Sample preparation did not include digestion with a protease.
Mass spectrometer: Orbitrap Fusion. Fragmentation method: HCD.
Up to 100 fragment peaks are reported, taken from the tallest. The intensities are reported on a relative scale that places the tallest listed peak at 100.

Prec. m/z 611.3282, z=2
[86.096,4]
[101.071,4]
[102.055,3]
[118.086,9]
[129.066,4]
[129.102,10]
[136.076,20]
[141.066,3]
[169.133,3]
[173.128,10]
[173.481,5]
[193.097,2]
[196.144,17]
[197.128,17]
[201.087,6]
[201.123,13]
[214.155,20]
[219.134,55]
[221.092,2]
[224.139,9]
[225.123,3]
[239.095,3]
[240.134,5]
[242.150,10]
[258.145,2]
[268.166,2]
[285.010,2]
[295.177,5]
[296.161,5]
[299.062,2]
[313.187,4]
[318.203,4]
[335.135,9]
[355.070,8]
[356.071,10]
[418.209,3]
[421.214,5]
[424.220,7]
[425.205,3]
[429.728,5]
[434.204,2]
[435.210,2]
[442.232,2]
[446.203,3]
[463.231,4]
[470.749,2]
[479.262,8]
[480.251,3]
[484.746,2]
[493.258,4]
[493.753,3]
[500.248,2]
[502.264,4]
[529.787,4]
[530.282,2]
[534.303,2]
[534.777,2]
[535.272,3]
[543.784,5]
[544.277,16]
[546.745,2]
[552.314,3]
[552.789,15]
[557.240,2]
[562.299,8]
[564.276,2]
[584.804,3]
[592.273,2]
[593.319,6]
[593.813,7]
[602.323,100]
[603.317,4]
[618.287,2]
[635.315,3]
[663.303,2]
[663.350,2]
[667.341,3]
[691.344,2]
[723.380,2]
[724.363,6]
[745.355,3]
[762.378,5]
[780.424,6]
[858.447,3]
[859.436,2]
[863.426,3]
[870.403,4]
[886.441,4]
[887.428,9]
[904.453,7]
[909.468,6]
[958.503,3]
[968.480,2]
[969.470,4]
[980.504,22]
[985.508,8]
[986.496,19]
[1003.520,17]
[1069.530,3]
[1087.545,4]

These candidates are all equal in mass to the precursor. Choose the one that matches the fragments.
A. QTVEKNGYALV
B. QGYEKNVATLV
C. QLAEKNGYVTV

C.

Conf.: confident, 99%
Fragment ions:
86.10 → Imm-L/I
101.07 → a1+
102.06 → Imm-E
118.09 → y1+
136.08 → Imm-Y
193.10 → internal GY-CO
201.09 → internal AE
201.12 → y2-H2O+
214.16 → a2+
219.13 → y2+
221.09 → internal GY
224.14 → b2-H2O+
225.12 → b2-NH3+
240.13 → internal EK-H2O
242.15 → b2+
258.15 → internal EK
295.18 → b3-H2O+
296.16 → b3-NH3+
313.19 → b3+
318.20 → y3+
335.14 → internal NGY
424.22 → b4-H2O+
425.21 → b4-NH3+
434.20 → internal NGYV
442.23 → b4+
463.23 → internal KNGY
493.26 → b9-H2O++
493.75 → b9-NH3++
502.26 → b9++
543.78 → b10-H2O++
544.28 → b10-NH3++
552.31 → b5-H2O+
552.79 → b10++
602.32 → precursor-H2O++
667.34 → b6-NH3+
723.38 → b7-H2O+
724.36 → b7-NH3+
780.42 → y7+
886.44 → b8-H2O+
887.43 → b8-NH3+
904.45 → b8+
909.47 → y8+
980.50 → y9+
985.51 → b9-H2O+
986.50 → b9-NH3+
1003.52 → b9+
1087.55 → b10-NH3+